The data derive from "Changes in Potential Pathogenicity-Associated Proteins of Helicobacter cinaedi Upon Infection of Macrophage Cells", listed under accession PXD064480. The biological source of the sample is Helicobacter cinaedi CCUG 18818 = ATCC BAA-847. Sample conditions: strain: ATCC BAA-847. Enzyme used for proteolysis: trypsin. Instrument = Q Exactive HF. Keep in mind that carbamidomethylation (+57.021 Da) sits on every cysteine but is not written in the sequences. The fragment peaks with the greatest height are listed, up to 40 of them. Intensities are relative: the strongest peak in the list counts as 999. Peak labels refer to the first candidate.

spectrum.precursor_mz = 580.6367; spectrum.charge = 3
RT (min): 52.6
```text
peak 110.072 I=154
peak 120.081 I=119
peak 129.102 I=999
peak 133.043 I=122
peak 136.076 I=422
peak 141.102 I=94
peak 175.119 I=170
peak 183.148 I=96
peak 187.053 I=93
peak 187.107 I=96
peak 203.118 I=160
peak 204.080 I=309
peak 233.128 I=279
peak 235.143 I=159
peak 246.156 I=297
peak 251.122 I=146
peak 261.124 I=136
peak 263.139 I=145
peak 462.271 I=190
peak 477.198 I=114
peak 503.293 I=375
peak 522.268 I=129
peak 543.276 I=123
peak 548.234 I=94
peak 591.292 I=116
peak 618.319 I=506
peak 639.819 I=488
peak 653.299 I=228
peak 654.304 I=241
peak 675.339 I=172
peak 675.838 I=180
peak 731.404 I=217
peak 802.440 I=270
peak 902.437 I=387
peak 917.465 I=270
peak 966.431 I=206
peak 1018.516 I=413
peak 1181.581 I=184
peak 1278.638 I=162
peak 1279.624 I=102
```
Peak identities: 175.119: y1 +R | 246.156: y2 +A | 503.293: y4 +KE | 618.319: y5 +D | 731.404: y6 +I | 802.440: y7 +A | 917.465: y8 +D | 1018.516: y9 +T | 1181.581: y10 +Y | 591.292: y10^2+ | 1278.638: y11 +P | 639.819: y11^2+ | 675.339: y12^2+ +A | 462.271: b4 | 233.128: int PY-CO | 235.143: int YV-CO | 261.124: int PY | 263.139: int YV | 477.198: int PYTD | 548.234: int PYTDA | 136.076: imm Y | 675.838: y12^2+ isotope
Sequence: KYVAPYTDAIDKEAR (99%)
Molecular formula: C78H122N20O25
Calculated monoisotopic mass: 1738.8890 Da
Precursor error: -0.4 ppm
Intensity explained: 58%
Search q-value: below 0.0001
Species: Helicobacter cinaedi
Measured neutral mass: 1738.888 Da
Order taken from the database: K1-V3, K12-E13